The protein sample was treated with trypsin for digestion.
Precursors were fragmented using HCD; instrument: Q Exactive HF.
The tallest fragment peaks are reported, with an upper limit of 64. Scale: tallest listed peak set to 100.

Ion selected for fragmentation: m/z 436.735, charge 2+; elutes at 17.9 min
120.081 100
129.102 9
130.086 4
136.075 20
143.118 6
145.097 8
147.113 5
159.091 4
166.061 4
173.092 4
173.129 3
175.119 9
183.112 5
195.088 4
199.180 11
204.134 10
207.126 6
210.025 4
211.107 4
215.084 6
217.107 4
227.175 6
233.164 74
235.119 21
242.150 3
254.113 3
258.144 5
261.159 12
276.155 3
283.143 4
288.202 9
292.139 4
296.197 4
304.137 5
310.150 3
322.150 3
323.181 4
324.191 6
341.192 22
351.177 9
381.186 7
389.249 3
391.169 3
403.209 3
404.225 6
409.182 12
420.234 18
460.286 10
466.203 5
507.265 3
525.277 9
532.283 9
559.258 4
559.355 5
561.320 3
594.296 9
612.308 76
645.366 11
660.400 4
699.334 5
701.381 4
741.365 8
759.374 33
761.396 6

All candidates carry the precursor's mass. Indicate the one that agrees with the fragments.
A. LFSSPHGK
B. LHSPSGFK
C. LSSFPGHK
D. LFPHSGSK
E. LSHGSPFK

A (LFSSPHGK).

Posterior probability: 99%
Peak labels: y1 (147.11), y2 (204.13), y3 (341.19), y5 (525.28), y6 (612.31), y7 (759.37), b2 (261.16), y1-H2O (129.10), y1-NH3 (130.09), y3-H2O (323.18), y4-H2O (420.23), y5-H2O (507.27), y6-H2O (594.30), y7-H2O (741.37), a2 (233.16), internal HG (195.09), internal PH (235.12), internal PHG (292.14), internal SPH-H2O (304.14), internal SPH (322.15), internal SSPH (409.18), imm. F (120.08)